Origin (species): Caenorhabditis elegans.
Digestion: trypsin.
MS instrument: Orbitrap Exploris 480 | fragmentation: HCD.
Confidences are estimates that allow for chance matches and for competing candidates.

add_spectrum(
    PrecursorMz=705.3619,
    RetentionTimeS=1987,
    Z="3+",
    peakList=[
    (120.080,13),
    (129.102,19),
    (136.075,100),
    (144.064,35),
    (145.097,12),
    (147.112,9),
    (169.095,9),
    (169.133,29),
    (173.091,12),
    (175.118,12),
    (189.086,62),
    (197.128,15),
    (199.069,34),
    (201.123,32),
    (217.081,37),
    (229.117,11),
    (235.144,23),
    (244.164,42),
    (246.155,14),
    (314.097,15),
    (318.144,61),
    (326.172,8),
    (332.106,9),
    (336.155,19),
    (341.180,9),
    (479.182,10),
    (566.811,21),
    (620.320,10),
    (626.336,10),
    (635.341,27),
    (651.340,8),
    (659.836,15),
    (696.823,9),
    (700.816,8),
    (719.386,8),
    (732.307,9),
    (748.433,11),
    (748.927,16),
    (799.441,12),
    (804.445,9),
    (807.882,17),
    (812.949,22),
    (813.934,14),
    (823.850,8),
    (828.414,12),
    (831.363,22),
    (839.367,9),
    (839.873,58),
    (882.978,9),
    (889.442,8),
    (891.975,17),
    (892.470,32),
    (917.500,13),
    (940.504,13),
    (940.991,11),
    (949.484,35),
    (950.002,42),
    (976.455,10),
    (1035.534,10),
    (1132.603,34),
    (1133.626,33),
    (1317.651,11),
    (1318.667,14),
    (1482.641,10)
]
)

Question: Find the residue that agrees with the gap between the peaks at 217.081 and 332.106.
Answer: Gap 115.025: aspartate (D), residue mass 115.027.

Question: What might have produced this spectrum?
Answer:
#1 DTDGTELIHPVHTVAFHPK [99%]

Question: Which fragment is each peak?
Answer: y_1 at 147.112 | y_2 at 244.164 | y_7 at 799.441 | y_10 at 1132.603 | y_10++ at 566.811 | y_11++ at 635.341 | y_13++ at 748.433 | y_14++ at 812.949 | y_16++ at 891.975 | y_17++ at 949.484 | b_2 at 217.081 | b_3 at 332.106 | b_7 at 732.307 | y_1-H2O at 129.102 | y_11-H2O++ at 626.336 | y_14-NH3++ at 804.445 | y_16-H2O++ at 882.978 | y_17-H2O++ at 940.504 | y_17-NH3++ at 940.991 | b_2-H2O at 199.069 | b_3-H2O at 314.097 | a_2 at 189.086 | Imm-F at 120.080 | y_16++ 13C at 892.470

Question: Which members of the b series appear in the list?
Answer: b2, b3 and b7.

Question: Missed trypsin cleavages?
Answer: No missed sites.